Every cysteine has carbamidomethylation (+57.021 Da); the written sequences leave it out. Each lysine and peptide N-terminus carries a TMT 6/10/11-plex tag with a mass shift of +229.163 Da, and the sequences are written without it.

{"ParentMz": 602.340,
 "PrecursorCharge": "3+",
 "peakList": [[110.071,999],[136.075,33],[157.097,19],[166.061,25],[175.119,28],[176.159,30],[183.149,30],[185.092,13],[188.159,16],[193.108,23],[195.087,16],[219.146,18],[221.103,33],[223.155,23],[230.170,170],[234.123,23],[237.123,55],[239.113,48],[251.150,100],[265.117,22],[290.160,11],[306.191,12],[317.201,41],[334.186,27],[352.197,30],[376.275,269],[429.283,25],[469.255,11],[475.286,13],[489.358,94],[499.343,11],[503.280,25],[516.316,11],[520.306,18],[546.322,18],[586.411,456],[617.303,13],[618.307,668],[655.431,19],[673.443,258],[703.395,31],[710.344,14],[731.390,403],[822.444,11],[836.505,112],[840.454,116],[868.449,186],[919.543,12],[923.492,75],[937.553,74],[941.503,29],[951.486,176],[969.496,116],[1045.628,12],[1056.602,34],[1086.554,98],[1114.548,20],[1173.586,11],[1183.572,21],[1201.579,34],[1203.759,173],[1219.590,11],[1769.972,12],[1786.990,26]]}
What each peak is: 376.275 -> y1, 489.358 -> y2, 586.411 -> y3, 673.443 -> y4, 836.505 -> y5, 937.553 -> y6, 317.201 -> b1, 503.280 -> b2, 618.307 -> b3, 731.390 -> b4, 868.449 -> b5, 969.496 -> b6, 1219.590 -> b8, 655.431 -> y4-H2O, 919.543 -> y6-H2O, 1056.602 -> y7-H2O, 951.486 -> b6-H2O, 1114.548 -> b7-H2O, 1201.579 -> b8-H2O, 475.286 -> a2, 703.395 -> a4, 840.454 -> a5, 941.503 -> a6, 157.097 -> SP-CO internal, 185.092 -> SP internal, 221.103 -> HT-H2O internal, 223.155 -> LH-CO internal, 237.123 -> TY-CO internal, 239.113 -> HT internal, 251.150 -> LH internal, 265.117 -> TY internal, 334.186 -> LHT-H2O internal, 352.197 -> LHT internal, 110.071 -> imm. H, 136.075 -> imm. Y, 230.170 -> whole tag
Shortlist:
- SWDLHTYSPLK - near certain, 99%
Modifications: only the fixed ones; Matched intensity: 86%; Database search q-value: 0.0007; Source protein: WD repeat-containing protein 86 (NEMVEDRAFT_v1g158359, A7RGK1); Location: 235-245; Organism: Nematostella vectensis; Measured neutral mass: 1803.998 Da; Order taken from the database: none

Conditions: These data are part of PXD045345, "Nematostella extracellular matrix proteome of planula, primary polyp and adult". Sample from Nematostella vectensis. Mesoglea decellularized with N-lauryl-sarcosinate and water washes; proteins solubilized in 1 M DTT at 90 °C, TCA precipitated, SP3 trypsin digestion, TMT10plex labelling pooled as TMT9plex, offline high pH RP fractionation, LC-MS/MS on Q Exactive. Sample conditions: material: decellularized mesoglea (extracellular matrix). Peptides were generated by digestion with trypsin. Instrument for these spectra: Q Exactive.